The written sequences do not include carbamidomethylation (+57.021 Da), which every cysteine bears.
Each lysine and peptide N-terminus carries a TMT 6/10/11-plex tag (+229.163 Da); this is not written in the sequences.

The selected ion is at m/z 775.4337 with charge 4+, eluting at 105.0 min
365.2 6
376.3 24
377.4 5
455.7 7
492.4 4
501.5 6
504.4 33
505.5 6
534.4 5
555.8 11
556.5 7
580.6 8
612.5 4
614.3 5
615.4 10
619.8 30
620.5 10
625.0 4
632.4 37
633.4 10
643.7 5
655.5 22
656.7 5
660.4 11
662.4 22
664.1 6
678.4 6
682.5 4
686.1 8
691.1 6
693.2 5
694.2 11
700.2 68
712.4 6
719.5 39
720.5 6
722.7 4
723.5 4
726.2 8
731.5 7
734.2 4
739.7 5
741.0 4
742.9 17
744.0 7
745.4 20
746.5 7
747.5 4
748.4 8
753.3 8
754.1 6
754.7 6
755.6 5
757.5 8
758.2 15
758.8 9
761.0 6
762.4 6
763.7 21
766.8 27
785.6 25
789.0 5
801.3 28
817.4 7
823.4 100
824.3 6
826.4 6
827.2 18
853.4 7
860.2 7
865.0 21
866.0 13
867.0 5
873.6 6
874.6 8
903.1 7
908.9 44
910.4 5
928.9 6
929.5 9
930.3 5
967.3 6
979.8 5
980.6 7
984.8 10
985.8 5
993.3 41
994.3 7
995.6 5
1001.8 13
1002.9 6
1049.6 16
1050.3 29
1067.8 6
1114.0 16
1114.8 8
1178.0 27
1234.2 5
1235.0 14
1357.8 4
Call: RPAEVQSLQAQYQQQIQQLQQK
How sure: almost certain, 99%
Molecular formula: C129[13C]8H226N38[15N]2O41
Theoretical neutral mass: 3097.7038 Da
Precursor error: +0.6 ppm
Protein's organism: Paratrimastix pyriformis
Residues whose order the peaks leave open: R1-Q6, S7-L8, A10-Q11
Fragment ions: 376.3 y1, 504.4 y2, 632.4 y3, 745.4 y4, 873.6 y5, 1001.8 y6, 686.1 y9^2+, 910.4 b6, 555.8 b8^2+, 619.8 b9^2+, 719.5 b11^2+, 801.3 b12^2+, 865.0 b13^2+, 993.3 b15^2+, 1049.6 b16^2+, 1114.0 b17^2+, 1178.0 b18^2+, 1234.2 b19^2+, 615.4 y3-NH3, 980.6 b7-NH3, 655.5 b10^2+ or a4, 377.4 y1 isotope, 505.5 y2 isotope, 633.4 y3 isotope, 746.5 y4 isotope, 1002.9 y6 isotope

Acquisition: The sample was sourced from Paratrimastix pyriformis. Sample details: material: cells; tmt channels: differential centrifugation subcellular fractions (LOPIT). Cleavage enzyme: trypsin. Acquisition: CID on Orbitrap Fusion. The fragment scans are low resolution (about ±0.5 m/z).